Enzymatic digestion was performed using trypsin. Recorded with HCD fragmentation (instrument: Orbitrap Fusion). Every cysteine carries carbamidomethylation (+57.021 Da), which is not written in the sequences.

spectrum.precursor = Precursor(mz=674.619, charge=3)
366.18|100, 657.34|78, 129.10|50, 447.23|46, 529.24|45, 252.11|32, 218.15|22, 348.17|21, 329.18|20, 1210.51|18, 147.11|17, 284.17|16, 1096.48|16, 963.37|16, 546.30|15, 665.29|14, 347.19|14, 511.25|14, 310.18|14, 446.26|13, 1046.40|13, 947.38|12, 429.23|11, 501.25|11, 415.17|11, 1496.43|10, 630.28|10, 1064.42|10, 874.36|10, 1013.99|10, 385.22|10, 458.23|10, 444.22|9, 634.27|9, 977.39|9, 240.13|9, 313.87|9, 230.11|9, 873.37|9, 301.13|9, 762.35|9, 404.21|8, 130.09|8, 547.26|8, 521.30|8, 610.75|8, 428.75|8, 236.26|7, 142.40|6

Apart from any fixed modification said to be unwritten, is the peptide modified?
None.

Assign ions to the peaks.
* 129.10 = y(1)-H2O
* 130.09 = y(1)-NH3
* 147.11 = y(1)
* 218.15 = y(2)
* 240.13 = b(2)-H2O
* 329.18 = b(3)
* 347.19 = y(3)
* 404.21 = y(4)
* 444.22 = b(4)
* 630.28 = b(6)
* 634.27 = y(6)
* 762.35 = y(7)
* 873.37 = b(8)
* 947.38 = y(17)^2

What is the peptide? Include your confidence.
KEADGEQDEEEKDDGEAK
Assignment confidence: 99%

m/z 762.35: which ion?
Assignment for m/z 762.35: y(7), i.e. the last 7 residues (KDDGEAK), charge 1+.

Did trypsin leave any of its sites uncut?
2 in total, after K1 and K12.

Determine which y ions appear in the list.
y1, y2, y3, y4, y6, y7 and y17.